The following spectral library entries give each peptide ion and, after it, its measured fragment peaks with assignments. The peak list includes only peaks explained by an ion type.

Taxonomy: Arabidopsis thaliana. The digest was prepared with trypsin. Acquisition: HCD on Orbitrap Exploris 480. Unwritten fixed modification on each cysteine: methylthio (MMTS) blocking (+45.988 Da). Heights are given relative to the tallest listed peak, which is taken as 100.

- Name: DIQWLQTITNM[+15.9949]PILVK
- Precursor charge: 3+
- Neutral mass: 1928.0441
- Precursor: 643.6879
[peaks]
[129.103,10] [y1-H2O]
[130.087,7] [y1-NH3]
[147.113,23] [y1]
[201.124,100] [a2]
[215.140,7] [internal TI]
[229.119,29] [b2]
[242.151,6] [internal IQ]
[246.183,8] [y2]
[272.176,10] [internal WL-CO]
[287.150,7] [internal QW-CO]
[300.172,9] [internal WL]
[315.146,11] [internal QW]
[324.228,8] [internal PIL]
[325.187,6] [internal LQT-H2O]
[343.197,7] [internal LQT]
[357.177,36] [b3]
[359.267,12] [y3]
[428.229,8] [internal IQW]
[543.259,17] [b4]
[569.404,27] [y5]
[628.354,9] [y11-H2O++]
[656.343,9] [b5]
[716.441,9] [y6]
[830.484,14] [y7]
[867.532,20] [y8-CH4SO]
[931.528,35] [y8]
[1044.617,10] [y9]
[1081.664,12] [y10-CH4SO]
Reliability: very strong

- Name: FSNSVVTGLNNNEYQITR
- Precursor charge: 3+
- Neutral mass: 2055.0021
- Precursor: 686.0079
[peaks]
[120.081,93] [Imm-F]
[136.076,22] [Imm-Y]
[175.119,32] [y1]
[184.072,9] [internal SN-H2O]
[187.108,6] [internal SV]
[201.124,8] [internal VT]
[202.083,14] [internal SN]
[207.113,25] [a2]
[228.135,6] [internal LN]
[229.094,15] [internal NN]
[235.108,20] [b2]
[271.105,13] [internal SNS-H2O]
[276.167,50] [y2]
[283.141,11] [internal NSV-H2O]
[289.115,7] [internal SNS]
[292.130,7] [internal YQ]
[301.151,13] [internal NSV]
[331.141,6] [b3-H2O]
[349.150,8] [b3]
[386.204,8] [internal TGLN]
[389.252,40] [y3]
[418.173,28] [b4-H2O]
[436.184,16] [b4]
[500.283,9] [y4-NH3]
[507.259,12] [a5]
[517.242,22] [b5-H2O]
[517.311,50] [y4]
[535.254,11] [b5]
[617.298,6] [b6-NH3]
[680.374,100] [y5]
[703.340,6] [y12-NH3++]
[774.381,8] [b8-H2O]
[775.370,6] [b8-NH3]
[791.409,11] [y6-H2O]
[809.418,49] [y6]
[906.433,11] [y7-NH3]
[923.460,42] [y7]
[1020.477,17] [y8-NH3]
[1037.505,28] [y8]
[1134.522,26] [y9-NH3]
[1151.545,27] [y9]
[1304.628,8] [y11-NH3]
[1321.658,9] [y11]
[1405.672,6] [y12-NH3]
[1406.680,6] [y12-NH3 M+1]
[1422.707,6] [y12]
Reliability: very strong